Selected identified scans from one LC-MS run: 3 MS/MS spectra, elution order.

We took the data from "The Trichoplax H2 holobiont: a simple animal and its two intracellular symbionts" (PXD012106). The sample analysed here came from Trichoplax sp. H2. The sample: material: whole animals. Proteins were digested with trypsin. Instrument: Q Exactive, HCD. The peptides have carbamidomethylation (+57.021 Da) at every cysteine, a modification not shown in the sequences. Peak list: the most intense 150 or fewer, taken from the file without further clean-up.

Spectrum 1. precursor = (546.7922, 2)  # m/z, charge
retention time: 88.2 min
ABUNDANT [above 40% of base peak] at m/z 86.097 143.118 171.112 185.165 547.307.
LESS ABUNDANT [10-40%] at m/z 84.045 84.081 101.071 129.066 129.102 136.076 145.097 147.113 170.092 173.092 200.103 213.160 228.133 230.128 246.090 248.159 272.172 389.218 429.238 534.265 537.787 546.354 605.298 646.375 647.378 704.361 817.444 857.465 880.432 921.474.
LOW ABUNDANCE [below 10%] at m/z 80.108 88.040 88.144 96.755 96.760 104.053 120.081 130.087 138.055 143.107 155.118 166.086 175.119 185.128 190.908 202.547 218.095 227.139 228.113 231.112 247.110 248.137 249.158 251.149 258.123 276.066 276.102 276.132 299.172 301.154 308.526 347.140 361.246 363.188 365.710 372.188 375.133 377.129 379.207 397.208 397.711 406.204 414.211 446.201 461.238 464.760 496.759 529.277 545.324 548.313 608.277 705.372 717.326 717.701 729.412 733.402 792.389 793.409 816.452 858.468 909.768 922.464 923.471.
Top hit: QFIVAQGSSR
Chance of being right: 90%
Share of listed intensity explained: 23% | Bond coverage: 6 of 9 | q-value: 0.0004
Assigned peaks:
84.05,immonium Q-NH3
86.10,immonium L/I
101.07,a1
120.08,immonium F
175.12,y1
248.14,a2
258.12,b2-H2O
276.13,b2
372.19,b3-NH3
389.22,b3
406.20,y4
534.27,y5
537.79,parent-H2O++
605.30,y6
704.36,y7
817.44,y8
Probably co-isolated: VAGAM(+15.99)VGELTK [z=2] - y1 147.11, b2 171.11, b3 228.13, y2 248.16, b4 299.17, y3 361.25, y5 547.31, y6 646.38, y7 793.41, y9 921.47

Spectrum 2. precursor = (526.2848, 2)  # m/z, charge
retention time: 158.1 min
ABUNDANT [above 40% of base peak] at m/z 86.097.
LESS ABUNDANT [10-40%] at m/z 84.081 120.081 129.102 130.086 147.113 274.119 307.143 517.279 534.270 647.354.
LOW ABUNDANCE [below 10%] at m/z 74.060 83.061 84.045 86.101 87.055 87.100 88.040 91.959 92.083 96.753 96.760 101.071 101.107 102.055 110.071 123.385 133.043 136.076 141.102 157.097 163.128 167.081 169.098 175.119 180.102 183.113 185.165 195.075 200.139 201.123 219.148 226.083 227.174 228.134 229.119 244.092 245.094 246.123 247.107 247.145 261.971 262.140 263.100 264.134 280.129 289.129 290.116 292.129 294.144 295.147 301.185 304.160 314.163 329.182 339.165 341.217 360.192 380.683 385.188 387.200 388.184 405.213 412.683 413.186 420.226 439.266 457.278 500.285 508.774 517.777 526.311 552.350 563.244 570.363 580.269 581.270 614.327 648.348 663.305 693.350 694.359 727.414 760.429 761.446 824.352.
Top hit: QYILNLCK
Chance of being right: 99%
Share of listed intensity explained: 64% | Bond coverage: 6 of 7 | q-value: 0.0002
Assigned peaks:
84.05,immonium Q-NH3
84.08,immonium K-NH3
86.10,immonium L/I
87.06,immonium N
87.10,immonium L/I isotope
101.07,a1
101.11,immonium K
129.10,y1-H2O
130.09,y1-NH3
133.04,immonium C(cam)
136.08,immonium Y
147.11,y1
200.14,LN-CO internal
227.17,IL internal
228.13,LN internal
264.13,a2
274.12,b2-H2O
290.12,y2-NH3
292.13,b2
307.14,y2
341.22,ILN internal
387.20,b3-H2O
388.18,b3-NH3
405.21,b3
420.23,y3
500.29,b4-H2O
517.28,parent-H2O++
517.78,parent-H2O++ isotope
534.27,y4
614.33,b5-H2O
647.35,y5
727.41,b6-H2O

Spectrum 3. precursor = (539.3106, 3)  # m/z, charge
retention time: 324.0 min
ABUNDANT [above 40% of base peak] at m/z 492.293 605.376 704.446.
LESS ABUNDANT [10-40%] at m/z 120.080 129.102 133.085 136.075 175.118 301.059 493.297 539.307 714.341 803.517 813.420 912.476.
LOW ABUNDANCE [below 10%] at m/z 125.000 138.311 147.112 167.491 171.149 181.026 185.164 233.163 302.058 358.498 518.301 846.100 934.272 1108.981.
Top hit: LKNENDVVVLGLFR
Chance of being right: 90%
Share of listed intensity explained: 65% | Bond coverage: 6 of 13 | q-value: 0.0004
Assigned peaks:
120.08,immonium F
175.12,y1
492.29,y4
493.30,y4 isotope
539.31,parent+++
605.38,y5
704.45,y6
714.34,b6
803.52,y7
813.42,b7
912.48,b8